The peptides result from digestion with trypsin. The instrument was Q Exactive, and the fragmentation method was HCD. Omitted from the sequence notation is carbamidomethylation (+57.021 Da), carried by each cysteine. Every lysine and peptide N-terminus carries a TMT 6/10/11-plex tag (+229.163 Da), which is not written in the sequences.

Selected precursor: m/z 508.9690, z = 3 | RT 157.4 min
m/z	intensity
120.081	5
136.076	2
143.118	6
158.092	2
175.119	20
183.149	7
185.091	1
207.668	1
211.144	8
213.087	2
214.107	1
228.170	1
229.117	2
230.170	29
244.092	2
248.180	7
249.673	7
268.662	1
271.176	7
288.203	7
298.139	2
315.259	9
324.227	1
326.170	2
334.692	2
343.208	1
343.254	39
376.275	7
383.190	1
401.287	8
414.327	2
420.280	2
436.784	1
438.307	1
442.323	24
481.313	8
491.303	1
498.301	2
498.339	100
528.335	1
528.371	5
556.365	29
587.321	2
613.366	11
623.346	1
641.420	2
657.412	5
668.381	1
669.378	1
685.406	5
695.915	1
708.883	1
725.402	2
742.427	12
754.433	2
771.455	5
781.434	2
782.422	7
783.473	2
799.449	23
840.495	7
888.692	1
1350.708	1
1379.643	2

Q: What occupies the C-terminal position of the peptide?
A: R = arginine.

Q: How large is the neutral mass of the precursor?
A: Evaluating 3 × (m/z − 1.00728) gives 1523.885 Da.

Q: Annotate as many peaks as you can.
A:
y1	175.119
y2	288.203
y3	401.287
y4	498.339
y4²⁺	249.673
y5	613.366
y7	783.473
y8	840.495
b1	343.254
b2	442.323
b3	556.365
b4	685.406
b5	742.427
b6	799.449
y1-NH3	158.092
y2-NH3	271.176
y4-NH3	481.313
b4-NH3	668.381
b5-NH3	725.402
b6-H2O	781.434
b6-NH3	782.422
a1	315.259
a2	414.327
a3	528.371
a4	657.412
a6	771.455
internal PL-CO	183.149
internal DP-CO	185.091
internal PL	211.144
internal DP	213.087
internal ID	229.117
internal NE	244.092
internal PLL	324.227
internal IDP	326.170
internal GIDP	383.190
intact tag	230.170

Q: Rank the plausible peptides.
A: IVNEGGIDPLLR
Reliability: near certain

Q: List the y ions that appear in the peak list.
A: y1, y2, y3, y4, y5, y7 and y8.